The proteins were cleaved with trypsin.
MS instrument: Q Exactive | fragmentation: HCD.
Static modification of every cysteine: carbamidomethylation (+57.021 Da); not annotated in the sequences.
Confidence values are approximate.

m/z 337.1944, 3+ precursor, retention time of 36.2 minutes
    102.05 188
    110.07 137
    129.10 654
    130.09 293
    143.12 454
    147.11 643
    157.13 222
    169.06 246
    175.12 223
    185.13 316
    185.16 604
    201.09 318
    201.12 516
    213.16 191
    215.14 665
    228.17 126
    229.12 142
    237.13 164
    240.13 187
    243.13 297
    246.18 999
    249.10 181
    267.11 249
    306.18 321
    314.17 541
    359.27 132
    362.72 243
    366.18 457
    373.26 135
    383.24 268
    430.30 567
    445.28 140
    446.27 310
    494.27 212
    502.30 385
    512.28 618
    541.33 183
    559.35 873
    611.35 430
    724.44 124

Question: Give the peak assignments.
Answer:
a1 102.05
Imm-H 110.07
y1-H2O 129.10
y1-NH3 130.09
y1 147.11
b2-H2O 169.06
y2-H2O 228.17
y2 246.18
y5++ 306.18
y6++ 362.72
int(VEH) 366.18
y3 383.24
y4-H2O 494.27
y4 512.28
y5 611.35
y6 724.44

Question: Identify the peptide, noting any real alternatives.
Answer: EGVLVEHVK (0.99)

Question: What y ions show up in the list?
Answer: y1, y2, y3, y4, y5 and y6.

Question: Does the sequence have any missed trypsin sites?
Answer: None.

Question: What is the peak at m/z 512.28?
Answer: The peak at m/z 512.28 is y4: the last 4 residues (EHVK), charge 1+.

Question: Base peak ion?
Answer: m/z 246.18 is assigned as y2, that is, the last 2 residues (VK), charge 1+.